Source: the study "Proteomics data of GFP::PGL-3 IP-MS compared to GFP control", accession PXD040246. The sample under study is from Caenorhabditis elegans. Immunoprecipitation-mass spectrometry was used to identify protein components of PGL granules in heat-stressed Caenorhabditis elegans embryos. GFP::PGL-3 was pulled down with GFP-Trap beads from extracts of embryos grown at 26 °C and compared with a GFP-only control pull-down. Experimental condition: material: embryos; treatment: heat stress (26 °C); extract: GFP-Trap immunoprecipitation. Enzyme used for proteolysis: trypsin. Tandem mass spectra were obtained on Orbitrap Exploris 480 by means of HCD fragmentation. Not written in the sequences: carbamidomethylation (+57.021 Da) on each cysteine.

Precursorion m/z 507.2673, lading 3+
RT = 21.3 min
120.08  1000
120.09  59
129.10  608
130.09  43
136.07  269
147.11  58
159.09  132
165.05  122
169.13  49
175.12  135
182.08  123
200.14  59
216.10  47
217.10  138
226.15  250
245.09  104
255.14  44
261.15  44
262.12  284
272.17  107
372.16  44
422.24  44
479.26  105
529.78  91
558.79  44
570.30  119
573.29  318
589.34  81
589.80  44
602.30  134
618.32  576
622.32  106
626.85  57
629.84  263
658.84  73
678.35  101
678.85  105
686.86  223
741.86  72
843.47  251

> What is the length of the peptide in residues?
Number of residues: 14.

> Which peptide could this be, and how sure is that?
FNLSTNPKPATSSR
Posterior probability: 0.99
Next best: none

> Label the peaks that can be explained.
m/z 120.08: immonium F
m/z 618.32: y_6
m/z 573.29: y_11++
m/z 262.12: b_2
m/z 629.84: y_12++
m/z 843.47: y_8
m/z 226.15: internal PK
m/z 686.86: y_13++
m/z 175.12: y_1
m/z 678.85: y_13-NH3++ isotope
m/z 479.26: y_9++
m/z 245.09: b_2-NH3
m/z 678.35: y_13-NH3++
m/z 529.78: y_10++
m/z 216.10: internal TN
m/z 422.24: y_8++